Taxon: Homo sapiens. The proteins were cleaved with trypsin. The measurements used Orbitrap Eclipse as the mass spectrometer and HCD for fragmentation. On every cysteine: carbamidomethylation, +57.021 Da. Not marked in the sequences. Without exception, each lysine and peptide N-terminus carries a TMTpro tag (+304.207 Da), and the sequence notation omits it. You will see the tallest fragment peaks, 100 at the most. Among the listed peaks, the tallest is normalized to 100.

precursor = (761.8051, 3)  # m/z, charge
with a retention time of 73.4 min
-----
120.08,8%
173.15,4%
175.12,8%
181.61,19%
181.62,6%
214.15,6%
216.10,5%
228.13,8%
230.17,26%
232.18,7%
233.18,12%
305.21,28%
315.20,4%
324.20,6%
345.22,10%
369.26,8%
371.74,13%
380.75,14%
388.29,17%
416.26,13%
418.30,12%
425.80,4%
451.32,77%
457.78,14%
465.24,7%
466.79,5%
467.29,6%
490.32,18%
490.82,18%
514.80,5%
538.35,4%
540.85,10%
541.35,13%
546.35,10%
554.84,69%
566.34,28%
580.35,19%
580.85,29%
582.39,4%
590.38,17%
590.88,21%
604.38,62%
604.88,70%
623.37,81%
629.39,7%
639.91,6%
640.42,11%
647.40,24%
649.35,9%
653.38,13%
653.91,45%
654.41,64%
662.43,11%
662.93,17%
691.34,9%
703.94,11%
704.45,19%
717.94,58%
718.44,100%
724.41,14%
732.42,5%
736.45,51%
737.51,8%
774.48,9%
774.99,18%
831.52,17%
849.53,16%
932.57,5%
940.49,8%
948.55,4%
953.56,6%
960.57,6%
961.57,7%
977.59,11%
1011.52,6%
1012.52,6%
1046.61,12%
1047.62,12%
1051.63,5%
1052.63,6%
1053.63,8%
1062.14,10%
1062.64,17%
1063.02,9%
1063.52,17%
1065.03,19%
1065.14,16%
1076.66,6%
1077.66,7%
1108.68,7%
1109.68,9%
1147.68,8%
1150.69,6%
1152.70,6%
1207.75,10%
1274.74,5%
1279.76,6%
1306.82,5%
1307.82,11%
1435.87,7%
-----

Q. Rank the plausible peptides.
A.
1. KLEEVVQILGDK (confidence 99%)

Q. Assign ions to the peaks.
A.
y1 +K 451.32
y2 +D 566.34
y3 +G 623.37
y4 +L 736.45
y5 +I 849.53
y6 +Q 977.59
y7 +V 1076.66
b1 +K 737.51
b1++ 369.26
b2++ +L 425.80
b3++ +E 490.32
b4 +E 1108.68
b4++ 554.84
b5 +V 1207.75
b5++ 604.38
b6 +V 1306.82
b6++ 653.91
b7++ +Q 717.94
b8++ +I 774.48
y4-H2O 718.44
y5-H2O 831.52
y5-H2O++ 416.26
y6-NH3 960.57
internal VQ 228.13
tag ion 305.21
b3++ isotope 490.82
b5++ isotope 604.88
b6++ isotope 654.41
y6-NH3 isotope 961.57
y7 isotope 1077.66
b4 isotope 1109.68

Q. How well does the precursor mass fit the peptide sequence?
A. Theoretical m/z = 761.8083, thus error = -4.2 ppm.

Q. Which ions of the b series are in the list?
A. b1, b2, b3, b4, b5, b6, b7 and b8.

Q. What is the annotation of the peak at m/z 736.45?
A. The signal at m/z 736.45 corresponds to y4, namely the last 4 residues (LGDK), charge 1+.

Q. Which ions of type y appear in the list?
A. y1, y2, y3, y4, y5, y6 and y7.